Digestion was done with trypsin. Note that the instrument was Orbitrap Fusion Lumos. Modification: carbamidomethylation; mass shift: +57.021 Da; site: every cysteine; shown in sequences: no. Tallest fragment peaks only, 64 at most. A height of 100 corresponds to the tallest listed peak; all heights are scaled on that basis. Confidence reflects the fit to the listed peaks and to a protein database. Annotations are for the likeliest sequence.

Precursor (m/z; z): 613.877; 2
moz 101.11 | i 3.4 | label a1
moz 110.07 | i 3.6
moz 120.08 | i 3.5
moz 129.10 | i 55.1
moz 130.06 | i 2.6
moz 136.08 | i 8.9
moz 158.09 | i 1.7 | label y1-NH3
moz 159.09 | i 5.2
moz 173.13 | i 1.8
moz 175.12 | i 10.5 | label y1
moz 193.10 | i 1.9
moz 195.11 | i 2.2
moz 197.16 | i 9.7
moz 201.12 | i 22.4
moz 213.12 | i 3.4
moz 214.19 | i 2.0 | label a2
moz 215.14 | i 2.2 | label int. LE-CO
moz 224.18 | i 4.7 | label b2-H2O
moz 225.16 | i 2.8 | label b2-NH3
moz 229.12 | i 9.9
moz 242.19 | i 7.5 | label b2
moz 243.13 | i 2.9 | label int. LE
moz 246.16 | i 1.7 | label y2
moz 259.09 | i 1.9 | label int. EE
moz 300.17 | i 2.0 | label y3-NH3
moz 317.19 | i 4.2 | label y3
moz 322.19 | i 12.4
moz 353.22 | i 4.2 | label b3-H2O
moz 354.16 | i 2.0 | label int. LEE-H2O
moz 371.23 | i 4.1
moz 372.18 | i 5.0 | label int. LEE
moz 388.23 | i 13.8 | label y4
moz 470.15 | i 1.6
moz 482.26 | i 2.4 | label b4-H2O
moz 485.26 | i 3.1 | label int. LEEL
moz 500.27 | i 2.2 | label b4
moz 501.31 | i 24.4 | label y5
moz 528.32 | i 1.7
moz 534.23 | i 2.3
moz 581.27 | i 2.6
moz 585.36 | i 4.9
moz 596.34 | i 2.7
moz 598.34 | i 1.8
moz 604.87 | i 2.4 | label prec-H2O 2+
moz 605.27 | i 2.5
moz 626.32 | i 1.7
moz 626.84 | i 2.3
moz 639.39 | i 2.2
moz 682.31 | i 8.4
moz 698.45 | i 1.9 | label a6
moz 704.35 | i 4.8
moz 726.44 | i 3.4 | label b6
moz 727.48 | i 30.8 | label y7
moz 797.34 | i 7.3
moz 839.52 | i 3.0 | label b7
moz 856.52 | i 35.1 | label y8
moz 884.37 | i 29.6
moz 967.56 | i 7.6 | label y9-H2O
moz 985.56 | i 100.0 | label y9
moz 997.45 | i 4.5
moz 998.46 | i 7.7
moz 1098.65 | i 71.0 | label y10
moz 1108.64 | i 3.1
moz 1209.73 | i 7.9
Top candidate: KLEELLLAAAR (99%)
Formula: C55H99N15O16; Theoretical neutral mass: 1225.7394 Da; Explained intensity: 59%; Bond coverage: 9 of 10; Observed mass: 1225.739 Da